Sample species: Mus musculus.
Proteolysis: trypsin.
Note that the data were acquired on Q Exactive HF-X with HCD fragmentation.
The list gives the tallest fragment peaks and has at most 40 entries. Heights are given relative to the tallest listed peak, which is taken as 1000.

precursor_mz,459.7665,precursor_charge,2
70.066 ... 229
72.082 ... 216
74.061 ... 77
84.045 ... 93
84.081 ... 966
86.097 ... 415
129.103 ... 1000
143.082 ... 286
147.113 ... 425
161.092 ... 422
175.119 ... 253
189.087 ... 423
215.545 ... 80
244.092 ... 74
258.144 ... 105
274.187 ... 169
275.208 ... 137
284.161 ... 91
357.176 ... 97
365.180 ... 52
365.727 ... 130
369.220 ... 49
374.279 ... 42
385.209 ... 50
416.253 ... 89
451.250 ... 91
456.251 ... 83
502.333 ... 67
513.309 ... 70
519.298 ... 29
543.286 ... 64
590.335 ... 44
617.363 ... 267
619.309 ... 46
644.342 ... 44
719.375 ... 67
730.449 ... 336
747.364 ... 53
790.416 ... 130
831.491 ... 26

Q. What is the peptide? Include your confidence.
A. STLDQVKK, probability 0.99

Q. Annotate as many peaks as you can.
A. 129.103 (y1-H2O) | 84.081 (Imm-K-NH3) | 147.113 (y1) | 189.087 (b2) | 161.092 (a2) | 86.097 (Imm-L/I) | 730.449 (y6) | 617.363 (y5) | 72.082 (Imm-V) | 275.208 (y2) | 365.727 (y6²⁺) | 357.176 (internal LDQ) | 84.045 (Imm-Q-NH3) | 284.161 (b3-H2O) | 451.250 (parent-NH3²⁺) | 416.253 (y7²⁺) | 74.061 (Imm-T) | 244.092 (internal DQ) | 502.333 (y4) | 374.279 (y3) | 831.491 (y7)